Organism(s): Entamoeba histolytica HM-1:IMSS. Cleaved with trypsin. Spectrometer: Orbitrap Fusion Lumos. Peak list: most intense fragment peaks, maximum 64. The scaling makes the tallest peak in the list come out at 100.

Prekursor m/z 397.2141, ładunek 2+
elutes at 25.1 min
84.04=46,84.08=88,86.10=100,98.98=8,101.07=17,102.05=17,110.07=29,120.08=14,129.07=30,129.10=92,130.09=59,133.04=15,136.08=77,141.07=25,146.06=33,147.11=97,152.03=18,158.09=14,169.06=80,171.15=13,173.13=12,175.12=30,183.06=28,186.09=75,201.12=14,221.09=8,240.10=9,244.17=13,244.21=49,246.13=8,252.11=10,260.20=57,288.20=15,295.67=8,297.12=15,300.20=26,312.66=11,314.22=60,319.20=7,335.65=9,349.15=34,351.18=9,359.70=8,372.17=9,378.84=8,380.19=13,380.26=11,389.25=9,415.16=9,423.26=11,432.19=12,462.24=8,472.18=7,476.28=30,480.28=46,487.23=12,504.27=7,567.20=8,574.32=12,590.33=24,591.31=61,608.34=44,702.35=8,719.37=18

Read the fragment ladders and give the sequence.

In neutral form, the 2+ precursor at m/z 397.2141 has a mass of 792.414 Da.

From a start of water plus a proton (19.018), the y ions read from the C-terminal end:
y1 147.11: +128.09 = K
y2 260.20: +113.09 = L/I
y3 423.26: +163.06 = Y
y4 480.28: +57.02 = G
y5 608.34: +128.06 = Q
Mass difference, last y ion to MH+: 185.08 = maybe A + N, or G + Q; order not shown

Together the steps give {185.08}QGYLK, with each open stretch written as its mass. Read L as L or I.

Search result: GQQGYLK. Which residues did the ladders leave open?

185.08 = GQ (calculated 185.080)
The whole peptide comes to 792.413 Da, against 792.414 measured.

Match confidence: 0.99
Ion assignments:
147.11,y1
260.20,y2
423.26,y3
480.28,y4
608.34,y5
186.09,b2
129.10,y1-H2O
130.09,y1-NH3
591.31,y5-NH3
719.37,y6-NH3
169.06,b2-NH3
297.12,b3-NH3
158.09,a2
221.09,internal GY
349.15,internal QGY
462.24,internal QGYL
84.04,immonium Q-NH3
84.08,immonium K-NH3
86.10,immonium L/I
101.07,immonium Q
136.08,immonium Y